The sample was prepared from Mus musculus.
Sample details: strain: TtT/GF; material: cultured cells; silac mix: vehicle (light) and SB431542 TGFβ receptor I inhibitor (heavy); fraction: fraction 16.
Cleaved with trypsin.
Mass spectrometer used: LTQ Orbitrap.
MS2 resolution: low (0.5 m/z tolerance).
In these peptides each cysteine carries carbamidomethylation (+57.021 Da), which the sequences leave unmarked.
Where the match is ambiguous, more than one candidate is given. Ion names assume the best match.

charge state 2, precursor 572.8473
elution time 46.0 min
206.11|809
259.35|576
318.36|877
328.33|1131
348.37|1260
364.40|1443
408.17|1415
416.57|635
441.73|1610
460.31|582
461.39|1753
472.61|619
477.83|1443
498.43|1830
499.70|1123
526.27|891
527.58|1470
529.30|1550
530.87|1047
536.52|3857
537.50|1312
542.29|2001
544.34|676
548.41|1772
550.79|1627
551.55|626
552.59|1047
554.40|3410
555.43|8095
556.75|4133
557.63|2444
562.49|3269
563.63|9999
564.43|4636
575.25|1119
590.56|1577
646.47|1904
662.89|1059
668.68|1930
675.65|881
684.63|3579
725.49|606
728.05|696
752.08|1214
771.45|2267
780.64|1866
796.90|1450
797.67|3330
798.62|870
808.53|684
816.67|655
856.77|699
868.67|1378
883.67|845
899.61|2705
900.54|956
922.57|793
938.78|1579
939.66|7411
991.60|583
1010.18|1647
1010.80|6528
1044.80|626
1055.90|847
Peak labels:
408.17	y3
555.43	y4
684.63	y5
797.67	y6
868.67	y7
939.66	y8
1010.80	y9
206.11	b2
348.37	b4
461.39	b5
590.56	b6
780.64	y6-NH3
922.57	y8-NH3
259.35	b3-H2O
563.63	precursor-H2O++
798.62	y6 M+1
Candidate sequences: {"K[Label:13C(6)]AAALEFLNR[Label:13C(6)]": 0.99}
Modified residues: a heavy SILAC label on K1 and a heavy SILAC label on R10
Matched intensity: 42%
Bonds covered: 7 of 9
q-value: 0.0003
From protein: Stress-induced-phosphoprotein 1 (Stip1, Q60864)
Residues: 78-87
Neutral mass: 1143.680 Da
Stretches of unproven order: L8-R10